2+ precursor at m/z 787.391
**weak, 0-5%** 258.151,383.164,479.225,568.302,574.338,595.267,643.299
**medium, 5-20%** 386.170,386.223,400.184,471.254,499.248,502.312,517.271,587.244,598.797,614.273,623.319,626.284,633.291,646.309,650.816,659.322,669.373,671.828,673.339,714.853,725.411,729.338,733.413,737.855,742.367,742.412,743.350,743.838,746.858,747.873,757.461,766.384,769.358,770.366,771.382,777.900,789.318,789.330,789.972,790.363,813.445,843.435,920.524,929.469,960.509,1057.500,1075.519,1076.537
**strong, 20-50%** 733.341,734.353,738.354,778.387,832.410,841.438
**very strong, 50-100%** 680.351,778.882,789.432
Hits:
  VDNGLDKVSENQQK [secure]
Mods: none | Formula: C64H108N20O26 | Calculated mass: 1572.7744 Da | Matched intensity: 53% | Bonds covered: 10 of 13 | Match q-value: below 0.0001 | Neutral mass: 1572.767 Da | Residues the ladder does not order: N11-K14
Ions assigned:
y4+ 517.271
y5+ +E 646.309
y6+ +S 733.341
y7+ +V 832.410
y8+ +K 960.509
y9+ +D 1075.519
y11++ +GL 623.319
y12++ +N 680.351
y13++ +D 737.855
b4+ 386.170
b5+ +L 499.248
b6+ +D 614.273
b7+ +K 742.367
b8+ +V 841.438
b10+ +SE 1057.500
y12-NH3++ 671.828
y13-NH3++ 729.338
a5+ 471.254
a8+ 813.445
precursor-H2O++ 778.387
precursor-NH3++ 778.882
y13++ M+1 738.354

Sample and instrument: Sampled organism(s): Flavobacterium sp. F52. The sample: strain: DSM2064 (UW101); material: whole cells; medium: minimal A medium with xyloglucan. Peptides were generated by digestion with trypsin. Instrument: Orbitrap Fusion.